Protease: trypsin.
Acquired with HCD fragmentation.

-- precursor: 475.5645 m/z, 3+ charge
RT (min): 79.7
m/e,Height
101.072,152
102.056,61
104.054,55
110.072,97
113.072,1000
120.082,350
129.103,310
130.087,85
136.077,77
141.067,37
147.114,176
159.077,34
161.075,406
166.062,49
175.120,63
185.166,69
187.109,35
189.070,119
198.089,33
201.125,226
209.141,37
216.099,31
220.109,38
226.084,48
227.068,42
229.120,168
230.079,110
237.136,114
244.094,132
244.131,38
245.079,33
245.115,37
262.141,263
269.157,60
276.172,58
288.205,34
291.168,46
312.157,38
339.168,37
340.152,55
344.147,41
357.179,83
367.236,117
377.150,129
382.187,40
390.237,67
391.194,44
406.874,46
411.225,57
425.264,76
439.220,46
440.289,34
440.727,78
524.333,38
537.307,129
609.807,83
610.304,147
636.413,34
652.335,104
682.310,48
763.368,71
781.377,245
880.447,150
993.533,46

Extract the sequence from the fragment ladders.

With m/z 475.5645 and charge 3+, the precursor has a neutral mass of 1423.672 Da.

y ladder from the C-terminus, baseline water + proton = 19.018:
y1 147.114: +128.096 = K
y2 262.141: +115.027 = a gap consistent with D
y3 390.237: +128.096 = K
y4 537.307: +147.070 = F
y5 652.335: +115.028 = D
y6 781.377: +129.042 = E
y7 880.447: +99.070 = V
y8 993.533: +113.086 = L/I
From the last y ion up to MH+: 431.15 = a gap of unknown composition

Combined: [gap 431.15]LVEDFK[gap 115.027]K. These steps give only the mass of each gap. I and L are not distinguished.

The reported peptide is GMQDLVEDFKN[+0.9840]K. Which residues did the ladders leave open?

431.15: GMQD, 431.147 by calculation
115.027: N[+0.9840], 115.027 by calculation
Whole peptide: calculated 1423.665 Da, measured 1423.672.

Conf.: 0.99
Matched peaks: 101.072 [imm. Q], 102.056 [imm. E], 104.054 [imm. M], 120.082 [imm. F], 129.103 [y1-H2O], 130.087 [y1-NH3], 147.114 [y1], 161.075 [a2], 187.109 [y3-NH3++], 189.070 [b2], 201.125 [int. DL-CO], 216.099 [int. QD-CO], 227.068 [int. ED-H2O], 229.120 [int. DL], 244.094 [int. QD], 244.131 [y2-H2O], 245.079 [int. ED], 245.115 [y2-NH3], 262.141 [y2], 269.157 [y4++], 276.172 [int. FK], 344.147 [int. VED], 357.179 [int. QDL], 382.187 [y6-H2O++], 390.237 [y3], 391.194 [y6++], 440.727 [y7++], 537.307 [y4], 609.807 [y10-H2O++], 610.304 [y10-NH3++], 652.335 [y5], 763.368 [y6-H2O], 781.377 [y6], 880.447 [y7], 993.533 [y8]